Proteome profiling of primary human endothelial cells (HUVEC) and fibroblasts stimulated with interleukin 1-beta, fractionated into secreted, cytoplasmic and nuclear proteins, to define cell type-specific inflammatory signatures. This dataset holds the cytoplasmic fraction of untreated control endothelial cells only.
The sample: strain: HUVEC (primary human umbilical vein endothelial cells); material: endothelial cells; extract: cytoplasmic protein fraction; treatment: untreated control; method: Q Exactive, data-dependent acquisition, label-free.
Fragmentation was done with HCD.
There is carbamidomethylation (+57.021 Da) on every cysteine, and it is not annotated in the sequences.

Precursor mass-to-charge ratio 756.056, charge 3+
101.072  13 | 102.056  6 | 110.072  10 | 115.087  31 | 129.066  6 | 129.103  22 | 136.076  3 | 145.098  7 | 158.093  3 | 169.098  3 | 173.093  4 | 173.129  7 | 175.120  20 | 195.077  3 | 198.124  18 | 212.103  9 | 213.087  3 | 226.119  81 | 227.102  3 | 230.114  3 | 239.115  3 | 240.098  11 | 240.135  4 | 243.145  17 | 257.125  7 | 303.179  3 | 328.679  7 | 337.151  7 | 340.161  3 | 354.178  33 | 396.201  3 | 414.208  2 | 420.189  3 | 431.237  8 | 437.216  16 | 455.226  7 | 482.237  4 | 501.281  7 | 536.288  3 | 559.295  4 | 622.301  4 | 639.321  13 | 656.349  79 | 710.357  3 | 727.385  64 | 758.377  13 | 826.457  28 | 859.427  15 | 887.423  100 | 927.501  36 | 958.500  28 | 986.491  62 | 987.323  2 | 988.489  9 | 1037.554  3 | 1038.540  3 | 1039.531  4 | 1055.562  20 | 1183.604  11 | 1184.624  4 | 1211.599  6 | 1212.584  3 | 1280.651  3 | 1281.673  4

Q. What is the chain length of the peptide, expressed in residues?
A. Peptide length = 20 residues.

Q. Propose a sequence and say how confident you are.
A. ATTARQEEVPQQTVAPQQQR
P(correct): 99%

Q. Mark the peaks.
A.
m/z 101.072: imm(Q)
m/z 102.056: imm(E)
m/z 145.098: a2
m/z 158.093: y1-17
m/z 169.098: int AP
m/z 173.093: b2
m/z 175.120: y1
m/z 198.124: int PQ-28
m/z 212.103: int QT-18
m/z 226.119: int PQ
m/z 230.114: int QT
m/z 257.125: int QQ
m/z 303.179: y2
m/z 328.679: y5^2
m/z 354.178: int PQQ
m/z 414.208: y3-17
m/z 431.237: y3
m/z 455.226: int PQQT
m/z 482.237: int PQQQ
m/z 501.281: b5
m/z 559.295: y4
m/z 639.321: y5-17
m/z 656.349: y5
m/z 710.357: y6-17
m/z 727.385: y6
m/z 758.377: b7
m/z 826.457: y7
m/z 859.427: a8
m/z 887.423: b8
m/z 927.501: y8
m/z 958.500: a9
m/z 986.491: b9
m/z 1037.554: y9-18
m/z 1038.540: y9-17
m/z 1055.562: y9
m/z 1183.604: a11
m/z 1211.599: b11

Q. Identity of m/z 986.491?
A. The ion observed at m/z 986.491 is b9. It represents the first 9 residues (ATTARQEEV), charge 1+.

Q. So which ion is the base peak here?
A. The ion b8 accounts for m/z 887.423: the first 8 residues (ATTARQEE), charge 1+.

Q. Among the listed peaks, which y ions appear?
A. y1, y2, y3, y4, y5, y6, y7, y8 and y9.